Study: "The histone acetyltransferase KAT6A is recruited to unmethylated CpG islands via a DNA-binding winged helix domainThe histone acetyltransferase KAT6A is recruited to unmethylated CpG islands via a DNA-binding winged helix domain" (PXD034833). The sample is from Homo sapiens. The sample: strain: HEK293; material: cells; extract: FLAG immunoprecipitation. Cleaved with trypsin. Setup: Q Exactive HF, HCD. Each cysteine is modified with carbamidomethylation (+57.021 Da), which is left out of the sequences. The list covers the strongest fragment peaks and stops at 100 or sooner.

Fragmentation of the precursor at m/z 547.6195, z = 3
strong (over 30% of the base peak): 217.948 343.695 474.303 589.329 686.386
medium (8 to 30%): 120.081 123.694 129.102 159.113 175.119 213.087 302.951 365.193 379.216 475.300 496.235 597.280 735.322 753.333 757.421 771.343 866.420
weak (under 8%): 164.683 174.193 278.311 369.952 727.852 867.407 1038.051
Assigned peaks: 175.12 (y1), 213.09 (int. PD), 343.70 (y6^2), 365.19 (b3), 379.22 (y7^2), 474.30 (y4), 496.24 (b4), 589.33 (y5), 597.28 (b5), 686.39 (y6), 753.33 (b7-H2O), 757.42 (y7), 771.34 (b7), 866.42 (b8-H2O), 867.41 (b8-NH3)
Proposed peptide: NLHMTSSLAPDSLVR
Estimated probability: 0.99
PTMs: none | Formula: C69H117N21O23S | Share of listed intensity explained: 69% | Bonds covered: 9 of 14 | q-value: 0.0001 | Source protein: Chromatin-remodeling ATPase INO80 (INO80, Q9ULG1) | Residues: 1530-1544 | Organism: Homo sapiens | Precursor neutral mass: 1639.837 Da